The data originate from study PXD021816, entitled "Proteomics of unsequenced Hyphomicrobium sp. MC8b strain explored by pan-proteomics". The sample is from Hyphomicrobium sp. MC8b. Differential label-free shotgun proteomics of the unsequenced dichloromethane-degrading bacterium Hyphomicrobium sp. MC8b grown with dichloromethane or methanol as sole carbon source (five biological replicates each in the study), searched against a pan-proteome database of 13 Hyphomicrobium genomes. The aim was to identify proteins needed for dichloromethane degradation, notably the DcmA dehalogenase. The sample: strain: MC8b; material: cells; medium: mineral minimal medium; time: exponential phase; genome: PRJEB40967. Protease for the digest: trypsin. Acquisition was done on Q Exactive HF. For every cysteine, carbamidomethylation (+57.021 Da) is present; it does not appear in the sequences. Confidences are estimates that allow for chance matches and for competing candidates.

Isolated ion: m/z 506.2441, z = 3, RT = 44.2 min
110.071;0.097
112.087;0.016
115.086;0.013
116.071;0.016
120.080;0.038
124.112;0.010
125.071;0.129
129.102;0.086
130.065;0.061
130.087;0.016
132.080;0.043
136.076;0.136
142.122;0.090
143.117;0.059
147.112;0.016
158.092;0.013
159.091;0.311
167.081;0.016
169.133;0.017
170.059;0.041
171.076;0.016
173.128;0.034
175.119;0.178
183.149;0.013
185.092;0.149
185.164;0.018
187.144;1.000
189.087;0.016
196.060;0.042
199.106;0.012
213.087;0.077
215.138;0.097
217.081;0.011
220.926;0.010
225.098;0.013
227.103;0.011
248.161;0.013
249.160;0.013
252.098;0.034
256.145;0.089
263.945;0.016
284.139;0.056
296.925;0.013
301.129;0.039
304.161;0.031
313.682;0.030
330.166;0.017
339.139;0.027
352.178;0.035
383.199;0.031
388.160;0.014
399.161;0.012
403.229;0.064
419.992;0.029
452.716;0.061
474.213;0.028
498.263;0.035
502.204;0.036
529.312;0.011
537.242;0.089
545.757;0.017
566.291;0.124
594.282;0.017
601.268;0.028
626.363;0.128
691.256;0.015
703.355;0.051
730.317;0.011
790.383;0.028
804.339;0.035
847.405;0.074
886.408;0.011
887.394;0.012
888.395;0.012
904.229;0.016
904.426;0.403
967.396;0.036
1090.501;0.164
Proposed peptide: TIDPWGGSHYVER
Reliability: 0.99
Mods: none; Formula: C68H97N19O21; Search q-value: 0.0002; Protein: Methylmalonyl-CoA mutase (SAMN04488557_0723, A0A1I7MXX6)
Peaks accounted for:
187.144	a2
904.426	y8
159.091	immonium W
175.119	y1
1090.501	y9
185.092	int. DP-CO
136.076	immonium Y
566.291	y4
110.071	immonium H
215.138	b2
537.242	y9-NH3²⁺
256.145	int. PW-CO
213.087	int. DP
847.405	y7
403.229	y3
452.716	y8²⁺
284.139	int. PW
703.355	y5
301.129	int. HY
352.178	y5²⁺
304.161	y2
790.383	y6
339.139	int. GGSH
594.282	y10²⁺
330.166	b3
545.757	y9²⁺
112.087	immonium R-NH3
388.160	int. SHY
225.098	int. SH
158.092	y1-NH3
888.395	y8-NH3+i
887.394	y8-NH3
886.408	y8-H2O